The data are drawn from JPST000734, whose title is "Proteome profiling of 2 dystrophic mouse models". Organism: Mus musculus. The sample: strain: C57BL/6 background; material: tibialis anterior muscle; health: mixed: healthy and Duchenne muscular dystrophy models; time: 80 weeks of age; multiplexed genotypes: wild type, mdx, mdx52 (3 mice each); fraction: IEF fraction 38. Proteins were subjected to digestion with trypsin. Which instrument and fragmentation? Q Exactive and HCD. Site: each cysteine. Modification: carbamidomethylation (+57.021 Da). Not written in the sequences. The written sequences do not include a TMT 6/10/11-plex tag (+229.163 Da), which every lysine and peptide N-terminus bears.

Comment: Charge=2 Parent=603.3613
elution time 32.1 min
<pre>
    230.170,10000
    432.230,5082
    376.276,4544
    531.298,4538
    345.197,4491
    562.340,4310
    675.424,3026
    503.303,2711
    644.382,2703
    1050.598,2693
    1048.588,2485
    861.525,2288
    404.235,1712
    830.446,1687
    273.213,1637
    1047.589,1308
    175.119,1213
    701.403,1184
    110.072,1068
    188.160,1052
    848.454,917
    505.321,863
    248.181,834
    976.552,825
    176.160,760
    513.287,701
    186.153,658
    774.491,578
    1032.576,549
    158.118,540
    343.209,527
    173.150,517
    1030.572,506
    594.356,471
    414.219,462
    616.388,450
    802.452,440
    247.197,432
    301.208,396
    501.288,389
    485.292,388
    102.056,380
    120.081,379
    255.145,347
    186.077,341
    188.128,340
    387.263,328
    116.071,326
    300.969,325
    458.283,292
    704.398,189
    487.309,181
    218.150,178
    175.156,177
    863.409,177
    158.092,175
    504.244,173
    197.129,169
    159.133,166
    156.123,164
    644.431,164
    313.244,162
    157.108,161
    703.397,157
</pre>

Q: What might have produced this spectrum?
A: DSVLGEK (firm, 99%)

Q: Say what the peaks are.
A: 376.28 -> y1 | 505.32 -> y2 | 562.34 -> y3 | 675.42 -> y4 | 774.49 -> y5 | 861.53 -> y6 | 345.20 -> b1 | 432.23 -> b2 | 531.30 -> b3 | 644.38 -> b4 | 701.40 -> b5 | 830.45 -> b6 | 487.31 -> y2-H2O | 414.22 -> b2-H2O | 513.29 -> b3-H2O | 404.24 -> a2 | 503.30 -> a3 | 616.39 -> a4 | 802.45 -> a6 | 594.36 -> prec-H2O++ | 102.06 -> imm E | 230.17 -> cleaved tag

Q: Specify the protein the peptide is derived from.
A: Stonin-2 (Ston2, Q8BZ60), residues 742 to 748.